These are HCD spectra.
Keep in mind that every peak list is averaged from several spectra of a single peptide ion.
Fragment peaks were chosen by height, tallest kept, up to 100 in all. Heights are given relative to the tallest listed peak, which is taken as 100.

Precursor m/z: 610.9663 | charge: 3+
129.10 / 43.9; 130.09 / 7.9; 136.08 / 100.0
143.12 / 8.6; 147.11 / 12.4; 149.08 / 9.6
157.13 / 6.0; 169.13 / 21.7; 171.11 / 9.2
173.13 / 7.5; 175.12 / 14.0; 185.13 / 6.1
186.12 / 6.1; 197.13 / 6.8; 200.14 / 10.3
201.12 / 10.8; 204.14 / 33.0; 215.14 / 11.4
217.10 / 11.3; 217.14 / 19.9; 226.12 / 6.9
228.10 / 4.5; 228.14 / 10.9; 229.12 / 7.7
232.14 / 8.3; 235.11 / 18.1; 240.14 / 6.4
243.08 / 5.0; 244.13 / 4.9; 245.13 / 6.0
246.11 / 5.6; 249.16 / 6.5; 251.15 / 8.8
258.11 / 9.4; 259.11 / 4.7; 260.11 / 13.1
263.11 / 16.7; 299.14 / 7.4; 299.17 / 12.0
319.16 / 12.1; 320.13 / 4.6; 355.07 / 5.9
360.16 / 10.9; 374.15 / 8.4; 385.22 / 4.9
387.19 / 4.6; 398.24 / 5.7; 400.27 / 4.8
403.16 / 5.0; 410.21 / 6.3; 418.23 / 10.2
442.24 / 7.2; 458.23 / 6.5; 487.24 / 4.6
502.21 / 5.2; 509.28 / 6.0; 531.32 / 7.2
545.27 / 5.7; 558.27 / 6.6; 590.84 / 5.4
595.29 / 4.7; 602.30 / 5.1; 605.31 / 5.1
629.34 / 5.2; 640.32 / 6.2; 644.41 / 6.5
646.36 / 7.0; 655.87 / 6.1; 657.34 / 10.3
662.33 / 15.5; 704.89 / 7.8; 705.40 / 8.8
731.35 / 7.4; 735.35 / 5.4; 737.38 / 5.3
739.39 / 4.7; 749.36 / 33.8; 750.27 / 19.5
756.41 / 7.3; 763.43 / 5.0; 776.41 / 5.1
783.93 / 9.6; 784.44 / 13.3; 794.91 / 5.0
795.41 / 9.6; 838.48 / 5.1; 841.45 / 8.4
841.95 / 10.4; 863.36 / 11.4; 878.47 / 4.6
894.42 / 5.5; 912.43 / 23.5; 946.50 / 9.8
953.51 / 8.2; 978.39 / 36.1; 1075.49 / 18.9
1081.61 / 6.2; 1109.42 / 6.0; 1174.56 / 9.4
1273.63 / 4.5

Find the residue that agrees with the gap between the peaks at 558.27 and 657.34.
The gap comes to 99.07. The residue that fits is valine (V), residue mass 99.07.

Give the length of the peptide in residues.
The peptide is 16 residues long.

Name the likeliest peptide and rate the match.
MQNIAVVYYSGYGHTK - 0.99

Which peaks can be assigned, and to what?
147.11 → y1+
385.22 → y3+
442.24 → y4+
605.31 → y5+
662.33 → y6+
749.36 → y7+
912.43 → y8+
1075.49 → y9+
1174.56 → y10+
1273.63 → y11+
260.11 → b2+
374.15 → b3+
487.24 → b4+
558.27 → b5+
657.34 → b6+
756.41 → b7+
129.10 → y1-H2O+
130.09 → y1-NH3+
731.35 → y7-H2O+
894.42 → y8-H2O+
243.08 → b2-NH3+
640.32 → b6-NH3+
739.39 → b7-NH3+
629.34 → a6+
299.17 → internal NIA
398.24 → internal NIAV
136.08 → Y immonium

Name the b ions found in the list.
b2, b3, b4, b5, b6 and b7.

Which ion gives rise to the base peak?
Ion Y immonium is the peak at m/z 136.08: the immonium ion of tyrosine.

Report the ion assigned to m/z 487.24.
The signal at m/z 487.24 corresponds to b4+, namely the first 4 residues (MQNI), charge 1+.

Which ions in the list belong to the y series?
y1, y3, y4, y5, y6, y7, y8, y9, y10 and y11.